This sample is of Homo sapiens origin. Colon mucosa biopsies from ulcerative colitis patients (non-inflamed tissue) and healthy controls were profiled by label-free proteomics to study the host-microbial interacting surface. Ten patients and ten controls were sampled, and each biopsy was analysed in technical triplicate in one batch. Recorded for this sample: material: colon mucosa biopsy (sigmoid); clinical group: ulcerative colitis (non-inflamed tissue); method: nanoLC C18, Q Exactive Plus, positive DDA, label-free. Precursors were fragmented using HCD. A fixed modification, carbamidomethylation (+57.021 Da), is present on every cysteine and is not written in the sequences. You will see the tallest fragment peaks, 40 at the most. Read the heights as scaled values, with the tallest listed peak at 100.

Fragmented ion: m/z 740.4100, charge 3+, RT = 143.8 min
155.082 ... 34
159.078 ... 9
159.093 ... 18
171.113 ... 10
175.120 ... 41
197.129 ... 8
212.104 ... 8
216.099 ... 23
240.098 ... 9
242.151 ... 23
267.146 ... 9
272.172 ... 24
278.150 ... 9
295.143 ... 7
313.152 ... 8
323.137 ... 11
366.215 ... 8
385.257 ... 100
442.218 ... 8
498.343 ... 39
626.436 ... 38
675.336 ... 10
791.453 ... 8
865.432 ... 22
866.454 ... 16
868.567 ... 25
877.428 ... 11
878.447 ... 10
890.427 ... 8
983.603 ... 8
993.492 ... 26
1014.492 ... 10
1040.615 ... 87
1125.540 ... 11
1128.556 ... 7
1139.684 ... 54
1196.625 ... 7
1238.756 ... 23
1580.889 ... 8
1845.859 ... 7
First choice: TGGPPTQGPGMVVGDELKIPIR
Confidence: good
Chemical formula: C97H163N27O30S
Monoisotopic mass: 2218.1780 Da
Bonds covered: 13 of 21
Measured neutral mass: 2218.208 Da
Order taken from the database: T1-G2, P5-Q7, G8-M11, E16-L17, P20-I21
Peak identities: 155.082 -> internal GP, 159.078 -> b2, 175.120 -> y1, 212.104 -> internal GGP, 216.099 -> b3, 295.143 -> b4-H2O, 313.152 -> b4, 385.257 -> y3, 498.343 -> y4, 626.436 -> y5, 868.567 -> y7, 983.603 -> y8, 1040.615 -> y9, 1139.684 -> y10, 1238.756 -> y11, 1580.889 -> y15